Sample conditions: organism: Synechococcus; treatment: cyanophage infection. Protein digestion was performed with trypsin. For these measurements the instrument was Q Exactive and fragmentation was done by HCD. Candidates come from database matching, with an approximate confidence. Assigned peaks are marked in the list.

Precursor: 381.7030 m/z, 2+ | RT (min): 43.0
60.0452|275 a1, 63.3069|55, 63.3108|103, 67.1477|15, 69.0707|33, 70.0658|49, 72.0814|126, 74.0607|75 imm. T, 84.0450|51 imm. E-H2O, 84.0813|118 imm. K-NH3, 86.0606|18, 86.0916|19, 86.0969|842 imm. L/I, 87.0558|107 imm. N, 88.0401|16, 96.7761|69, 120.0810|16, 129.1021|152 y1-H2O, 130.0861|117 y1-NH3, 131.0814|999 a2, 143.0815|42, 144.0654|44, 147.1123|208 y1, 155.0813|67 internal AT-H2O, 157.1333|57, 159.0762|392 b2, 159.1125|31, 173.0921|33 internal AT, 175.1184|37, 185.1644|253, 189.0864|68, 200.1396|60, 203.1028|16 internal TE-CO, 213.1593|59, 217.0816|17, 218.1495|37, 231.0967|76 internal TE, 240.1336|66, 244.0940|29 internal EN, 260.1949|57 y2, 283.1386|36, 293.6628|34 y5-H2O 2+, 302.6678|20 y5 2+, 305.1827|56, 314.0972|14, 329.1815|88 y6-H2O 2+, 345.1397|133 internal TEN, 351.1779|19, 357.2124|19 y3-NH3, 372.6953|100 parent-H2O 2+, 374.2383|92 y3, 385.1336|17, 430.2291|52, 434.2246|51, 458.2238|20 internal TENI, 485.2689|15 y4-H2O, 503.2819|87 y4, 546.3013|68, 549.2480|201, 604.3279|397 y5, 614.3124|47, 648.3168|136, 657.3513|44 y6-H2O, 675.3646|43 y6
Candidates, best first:
1) SATENIK, probability 80%
2) SATENLK, probability 20%
Mass alone cannot separate the I and L versions.
Measured neutral mass: 761.391 Da